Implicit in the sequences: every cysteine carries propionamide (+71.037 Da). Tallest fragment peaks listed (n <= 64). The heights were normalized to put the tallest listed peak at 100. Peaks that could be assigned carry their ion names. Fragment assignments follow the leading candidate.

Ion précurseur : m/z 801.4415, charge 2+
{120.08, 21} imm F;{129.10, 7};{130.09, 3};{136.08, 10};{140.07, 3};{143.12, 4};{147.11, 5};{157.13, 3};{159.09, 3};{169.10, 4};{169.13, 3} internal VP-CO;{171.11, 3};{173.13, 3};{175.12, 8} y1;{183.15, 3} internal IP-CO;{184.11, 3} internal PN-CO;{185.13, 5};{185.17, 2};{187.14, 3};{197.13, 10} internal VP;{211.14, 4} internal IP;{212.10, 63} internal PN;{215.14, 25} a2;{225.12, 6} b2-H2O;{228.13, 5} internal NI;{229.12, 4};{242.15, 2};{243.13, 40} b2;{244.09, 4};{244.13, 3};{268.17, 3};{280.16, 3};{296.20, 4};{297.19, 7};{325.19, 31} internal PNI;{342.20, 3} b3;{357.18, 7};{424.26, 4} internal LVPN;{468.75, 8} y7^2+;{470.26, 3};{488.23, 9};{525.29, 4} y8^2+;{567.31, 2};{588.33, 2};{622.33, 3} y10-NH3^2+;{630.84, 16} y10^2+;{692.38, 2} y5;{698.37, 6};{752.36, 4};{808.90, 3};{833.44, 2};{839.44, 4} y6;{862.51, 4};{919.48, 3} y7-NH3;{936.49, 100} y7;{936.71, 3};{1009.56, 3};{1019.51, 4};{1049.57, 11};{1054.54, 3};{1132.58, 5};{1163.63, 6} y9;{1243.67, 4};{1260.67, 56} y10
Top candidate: ELVPNIPFQM(diox)LLR [fairly confident]
Modified residues: dioxidation on M10 | Molecular formula: C73H120N18O20S | Calculated mass: 1600.8647 Da | Error: +2.3 ppm | Explained intensity: 72% | Observed mass: 1600.868 Da

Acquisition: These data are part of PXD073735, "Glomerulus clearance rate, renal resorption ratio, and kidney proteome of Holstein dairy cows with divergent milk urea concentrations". Material from Bos taurus was analysed. Sample details: strain: German Holstein; material: kidney cortex and medulla; medium: total mixed ration, 15% crude protein. Peptides were produced with trypsin as the protease. Run on Q Exactive HF.